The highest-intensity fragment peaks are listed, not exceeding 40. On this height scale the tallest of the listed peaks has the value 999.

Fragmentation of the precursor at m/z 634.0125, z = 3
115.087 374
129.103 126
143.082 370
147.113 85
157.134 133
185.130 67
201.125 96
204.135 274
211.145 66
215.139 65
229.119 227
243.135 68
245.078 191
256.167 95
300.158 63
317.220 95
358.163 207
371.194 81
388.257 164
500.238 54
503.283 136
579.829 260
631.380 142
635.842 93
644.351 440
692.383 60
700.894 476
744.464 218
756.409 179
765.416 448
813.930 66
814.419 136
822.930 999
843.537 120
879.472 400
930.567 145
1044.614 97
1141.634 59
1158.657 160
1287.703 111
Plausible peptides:
  AALDELENNSVLKDALGK | very strong, 99%
Elemental formula: C81H138N22O30; Calculated monoisotopic mass: 1898.9949 Da; Mass error: +10.9 ppm; Explained intensity: 99%; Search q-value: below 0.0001; From protein: Glutamine synthetase (glnA, O59648); Position in protein: 397-414; Organism: Methanococcus maripaludis; Observed mass: 1899.016 Da; Order taken from the database: none
What each peak is:
147.113 y1
204.135 y2
317.220 y3
388.257 y4
503.283 y5
631.380 y6
744.464 y7
843.537 y8
930.567 y9
1044.614 y10
1158.657 y11
579.829 y11²⁺
1287.703 y12
644.351 y12²⁺
700.894 y13²⁺
765.416 y14²⁺
822.930 y15²⁺
879.472 y16²⁺
143.082 b2
256.167 b3
371.194 b4
500.238 b5
129.103 y1-H2O
1141.634 y11-NH3
635.842 y12-NH3²⁺
692.383 y13-NH3²⁺
756.409 y14-H2O²⁺
813.930 y15-H2O²⁺
814.419 y15-NH3²⁺
115.087 a2
157.134 internal AL-CO
185.130 internal AL
201.125 internal LD-CO
215.139 internal EL-CO
229.119 internal LD
243.135 internal EL
245.078 internal DE
300.158 internal ALD
358.163 internal LDE

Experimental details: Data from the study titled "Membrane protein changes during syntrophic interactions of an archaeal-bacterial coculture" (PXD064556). Species listed for the study: Nitratidesulfovibrio vulgaris str. Hildenborough and Methanococcus maripaludis S2. Sample details: material: whole cells; medium: CCMA medium, anaerobic, 37 °C; time: stationary phase. The proteins were cleaved with trypsin. Instrument: Orbitrap Exploris 480 (fragmentation by HCD).